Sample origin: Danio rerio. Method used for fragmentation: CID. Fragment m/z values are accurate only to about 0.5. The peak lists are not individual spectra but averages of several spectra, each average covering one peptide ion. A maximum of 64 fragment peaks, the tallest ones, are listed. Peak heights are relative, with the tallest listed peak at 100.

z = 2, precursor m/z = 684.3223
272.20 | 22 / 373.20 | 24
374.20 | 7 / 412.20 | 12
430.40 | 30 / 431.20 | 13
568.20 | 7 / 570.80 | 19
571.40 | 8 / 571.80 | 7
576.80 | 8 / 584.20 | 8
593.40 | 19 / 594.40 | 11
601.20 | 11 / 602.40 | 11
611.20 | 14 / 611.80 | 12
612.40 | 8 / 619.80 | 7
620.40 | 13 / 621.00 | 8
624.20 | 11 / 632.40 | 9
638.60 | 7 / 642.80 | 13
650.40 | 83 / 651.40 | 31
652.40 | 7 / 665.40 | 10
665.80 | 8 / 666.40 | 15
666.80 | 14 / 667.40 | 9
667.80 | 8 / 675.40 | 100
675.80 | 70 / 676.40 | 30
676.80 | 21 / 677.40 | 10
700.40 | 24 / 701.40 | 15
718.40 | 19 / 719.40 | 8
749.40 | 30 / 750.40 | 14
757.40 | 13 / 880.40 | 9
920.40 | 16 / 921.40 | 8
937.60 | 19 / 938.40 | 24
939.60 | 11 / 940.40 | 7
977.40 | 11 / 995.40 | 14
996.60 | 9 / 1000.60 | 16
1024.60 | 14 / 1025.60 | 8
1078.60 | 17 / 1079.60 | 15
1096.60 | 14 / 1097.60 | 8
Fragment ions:
- y2, 272.20
- y3, 373.20
- y4, 430.40
- y5, 593.40
- y6, 650.40
- y7, 749.40
- y8, 880.40
- y9, 937.60
- y10, 1024.60
- y11²⁺, 576.80
- y12²⁺, 620.40
- b8, 718.40
- b10, 938.40
- b11, 995.40
- b12, 1096.60
- y6-H2O, 632.40
- b8-H2O, 700.40
- b9-H2O, 757.40
- b11-H2O, 977.40
- b12-H2O, 1078.60
- b10-H2O or y9-NH3, 920.40
- precursor-H2O²⁺, 675.40
- y3 M+1, 374.20
- y6 M+1, 651.40
- b8 M+1, 719.40
- y7 M+1, 750.40
- b10 M+1, 939.60
- b11 M+1, 996.60
- y10 M+1, 1025.60
- b12 M+1, 1097.60
Sequence: GASQSGMVGYGTPR (confident)
Calculated mass: 1366.6299 Da